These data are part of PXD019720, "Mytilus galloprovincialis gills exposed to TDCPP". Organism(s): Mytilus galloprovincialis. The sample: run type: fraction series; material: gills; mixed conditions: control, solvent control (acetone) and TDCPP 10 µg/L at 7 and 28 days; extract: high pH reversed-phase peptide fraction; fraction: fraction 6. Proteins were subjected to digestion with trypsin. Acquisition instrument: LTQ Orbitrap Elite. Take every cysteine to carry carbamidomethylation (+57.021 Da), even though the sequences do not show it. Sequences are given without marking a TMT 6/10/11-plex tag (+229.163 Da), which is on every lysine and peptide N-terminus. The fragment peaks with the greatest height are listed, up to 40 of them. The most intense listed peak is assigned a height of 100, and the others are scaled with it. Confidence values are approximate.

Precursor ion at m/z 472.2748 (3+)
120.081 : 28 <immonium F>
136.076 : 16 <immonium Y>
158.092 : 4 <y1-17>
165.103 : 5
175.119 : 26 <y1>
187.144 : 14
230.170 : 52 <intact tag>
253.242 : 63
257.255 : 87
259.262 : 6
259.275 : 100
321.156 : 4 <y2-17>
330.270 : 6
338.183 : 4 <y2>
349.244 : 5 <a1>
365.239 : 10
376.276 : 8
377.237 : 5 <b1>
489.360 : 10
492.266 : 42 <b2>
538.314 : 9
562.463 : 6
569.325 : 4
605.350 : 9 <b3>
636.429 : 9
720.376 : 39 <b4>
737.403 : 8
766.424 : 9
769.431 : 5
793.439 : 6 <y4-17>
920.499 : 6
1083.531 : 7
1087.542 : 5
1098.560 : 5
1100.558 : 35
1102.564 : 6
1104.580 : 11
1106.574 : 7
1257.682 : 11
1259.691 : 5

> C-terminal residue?
Arginine (R).

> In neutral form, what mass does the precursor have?
The m/z less the proton mass (1.00728), all multiplied by 3, is 1413.803 Da.

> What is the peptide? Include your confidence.
FDLDKYR
Confidence in the match: secure, 99%

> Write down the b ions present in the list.
b1, b2, b3 and b4.

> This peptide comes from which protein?
LKD-rich protein-1 (A0A0K0YB29), residues 189 to 195.